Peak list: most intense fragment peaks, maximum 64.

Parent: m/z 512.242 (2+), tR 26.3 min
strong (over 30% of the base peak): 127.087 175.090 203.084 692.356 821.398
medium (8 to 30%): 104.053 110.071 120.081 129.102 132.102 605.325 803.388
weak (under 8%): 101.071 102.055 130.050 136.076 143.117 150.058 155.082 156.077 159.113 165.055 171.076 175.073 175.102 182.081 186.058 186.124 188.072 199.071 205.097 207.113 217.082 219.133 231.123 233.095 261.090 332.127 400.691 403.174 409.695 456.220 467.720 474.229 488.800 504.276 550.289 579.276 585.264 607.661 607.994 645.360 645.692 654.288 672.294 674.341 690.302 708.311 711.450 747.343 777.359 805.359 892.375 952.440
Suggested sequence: AMESTRESL (confidence 99%)
Molecular formula: C40H70N12O17S; Monoisotopic mass: 1022.4703 Da; Matched intensity: 60%; Bonds covered: 7 of 8; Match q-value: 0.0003; Protein match: Structural maintenance of chromosomes protein 3 (SMC3, Q9UQE7); Residues: 769-777; Taxon: Homo sapiens; Measured neutral mass: 1022.469 Da; Peptide ends: one end was not made by the enzyme; Residues the ladder does not order: R6-E7
Labelled peaks:
immonium E	102.055
immonium M	104.053
y1	132.102
a2	175.090
ES-H2O internal	199.071
b2	203.084
ES internal	217.082
y2	219.133
ME-CO internal	233.095
ME internal	261.090
b3	332.127
b7 2+	403.174
y8-H2O 2+	467.720
ESTR internal	474.229
y4	504.276
y5	605.325
y6-H2O	674.341
y6	692.356
y7-H2O	803.388
y7	821.398
b8	892.375
y8	952.440

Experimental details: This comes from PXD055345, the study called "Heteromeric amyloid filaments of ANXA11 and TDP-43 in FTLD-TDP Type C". This one is from Homo sapiens. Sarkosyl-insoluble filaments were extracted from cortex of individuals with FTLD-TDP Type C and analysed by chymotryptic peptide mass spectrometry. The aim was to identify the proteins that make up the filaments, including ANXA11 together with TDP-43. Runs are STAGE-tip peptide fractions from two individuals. Experimental condition: material: prefrontal cortex, sarkosyl-insoluble filament extract; clinical group: FTLD-TDP type C; extract: sarkosyl-insoluble, chymotrypsin digest; fraction: 1. Proteolysis: chymotrypsin. Instrument: Q Exactive Plus (fragmentation by HCD).